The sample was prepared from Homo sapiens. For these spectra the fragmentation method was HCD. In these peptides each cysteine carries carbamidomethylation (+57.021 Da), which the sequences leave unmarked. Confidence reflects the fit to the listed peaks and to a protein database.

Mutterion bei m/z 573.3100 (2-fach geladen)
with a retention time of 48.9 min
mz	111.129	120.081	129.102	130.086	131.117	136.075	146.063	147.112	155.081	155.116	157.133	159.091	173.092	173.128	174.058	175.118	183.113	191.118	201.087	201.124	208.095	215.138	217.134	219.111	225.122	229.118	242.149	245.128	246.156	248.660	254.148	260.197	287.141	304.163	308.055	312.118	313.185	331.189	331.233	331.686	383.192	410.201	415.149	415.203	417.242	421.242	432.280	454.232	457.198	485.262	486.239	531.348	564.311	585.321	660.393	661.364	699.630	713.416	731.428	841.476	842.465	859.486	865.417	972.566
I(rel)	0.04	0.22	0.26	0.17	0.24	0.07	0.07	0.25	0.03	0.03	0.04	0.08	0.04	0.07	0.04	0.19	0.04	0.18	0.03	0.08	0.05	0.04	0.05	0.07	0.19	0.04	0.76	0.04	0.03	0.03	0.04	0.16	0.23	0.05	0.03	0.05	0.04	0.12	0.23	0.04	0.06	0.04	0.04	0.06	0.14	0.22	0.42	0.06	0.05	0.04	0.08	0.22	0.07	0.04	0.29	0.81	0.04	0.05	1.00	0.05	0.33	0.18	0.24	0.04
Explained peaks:
147.112,y1
260.197,y2
331.233,y3
432.280,y4
531.348,y5
660.393,y6
731.428,y7
859.486,y8
972.566,y9
174.058,b1
287.141,b2
415.203,b3
486.239,b4
129.102,y1-H2O
130.086,y1-NH3
713.416,y7-H2O
841.476,y8-H2O
842.465,y8-NH3
421.242,y8-H2O²⁺
146.063,a1
564.311,parent-H2O²⁺
155.081,internal TA-H2O
173.092,internal TA
173.128,internal VT-CO
183.113,internal VT-H2O
201.087,internal AE
201.124,internal VT
229.118,internal EV
242.149,internal LQ
313.185,internal LQA
Plausible peptides: {"[Acetyl]-MLQAEVTALK": 0.90}
Modified residues: acetylation on the N-terminus
Calculated monoisotopic mass: 1144.6162 Da
Mass error: -9.4 ppm
Cleavages seen: 9 of 9
Measured neutral mass: 1144.605 Da
Stretches of unproven order: none